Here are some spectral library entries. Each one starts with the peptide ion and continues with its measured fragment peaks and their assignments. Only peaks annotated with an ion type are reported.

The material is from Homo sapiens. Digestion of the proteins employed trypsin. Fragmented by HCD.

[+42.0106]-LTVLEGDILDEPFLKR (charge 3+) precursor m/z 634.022
120.081 | 5 imm F;
128.107 | 100 a1;
173.129 | 19 int(TV-CO);
175.119 | 25 y1;
183.113 | 4 int(TV-H2O);
185.165 | 16 int(VL-CO);
201.124 | 19 int(TV);
213.160 | 17 int(VL);
215.139 | 18 int(LE-CO);
227.176 | 6 int(IL);
229.118 | 8 int(DI);
229.155 | 32 a2;
239.139 | 76 b2-H2O;
243.134 | 22 int(LE);
257.150 | 35 b2;
284.088 | 11 int(EGD-H2O);
286.140 | 9 int(GDI);
300.155 | 6 int(LEG);
302.099 | 25 int(EGD);
303.214 | 7 y2;
314.208 | 5 int(TVL);
330.713 | 10 y5 2+;
338.208 | 34 b3-H2O;
342.202 | 6 int(VLE);
356.218 | 12 b3;
386.228 | 6 y6-H2O 2+;
415.182 | 36 int(LEGD);
416.298 | 5 y3;
469.301 | 9 b4;
563.367 | 9 y4;
565.832 | 5 y9 2+;
598.344 | 6 b5;
643.393 | 7 y5-NH3;
651.857 | 8 y11 2+;
660.419 | 83 y5;
707.370 | 5 y12-H2O 2+;
716.377 | 8 y12 2+;
770.395 | 11 b7;
771.454 | 8 y6-H2O;
772.922 | 11 y13 2+;
789.462 | 57 y6;
904.489 | 88 y7;
1017.574 | 66 y8;
1130.660 | 16 y9;
1245.684 | 7 y10;
1302.706 | 34 y11;
1431.748 | 21 y12
Confidence: 99%